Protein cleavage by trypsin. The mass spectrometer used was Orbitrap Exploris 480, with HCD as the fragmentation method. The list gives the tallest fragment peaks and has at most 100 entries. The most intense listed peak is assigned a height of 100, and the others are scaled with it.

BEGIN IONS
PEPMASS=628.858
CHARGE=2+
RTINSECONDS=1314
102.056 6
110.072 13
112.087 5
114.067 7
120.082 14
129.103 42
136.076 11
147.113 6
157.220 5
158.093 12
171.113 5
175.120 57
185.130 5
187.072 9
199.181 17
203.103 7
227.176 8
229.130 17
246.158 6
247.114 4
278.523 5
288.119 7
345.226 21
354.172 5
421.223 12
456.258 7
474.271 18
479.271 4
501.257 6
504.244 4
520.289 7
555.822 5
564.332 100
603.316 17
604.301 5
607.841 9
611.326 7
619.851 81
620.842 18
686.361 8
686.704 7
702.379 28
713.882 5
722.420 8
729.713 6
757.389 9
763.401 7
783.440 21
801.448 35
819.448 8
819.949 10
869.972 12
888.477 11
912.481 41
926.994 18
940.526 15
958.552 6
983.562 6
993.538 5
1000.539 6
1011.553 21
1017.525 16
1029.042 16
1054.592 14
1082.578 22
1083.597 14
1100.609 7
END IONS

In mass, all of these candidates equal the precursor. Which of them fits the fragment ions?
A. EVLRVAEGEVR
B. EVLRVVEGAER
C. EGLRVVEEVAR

Pick C, EGLRVVEEVAR.

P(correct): 90%
Fragment annotation:
a1+ 102.056
imm R-NH3 112.087
y1-NH3+ 158.093
internal GL 171.113
y1+ 175.120
b2+ 187.072
y2-NH3+ 229.130
y2+ 246.158
y3+ 345.226
b4+ 456.258
y4+ 474.271
y10-NH3++ 555.822
y10++ 564.332
y5+ 603.316
prec-H2O++ 619.851
y6+ 702.379
b7+ 783.440
y7+ 801.448
b8+ 912.481
y8-NH3+ 940.526
a9+ 983.562
b9-H2O+ 993.538
b9+ 1011.553
a10+ 1054.592
b10+ 1082.578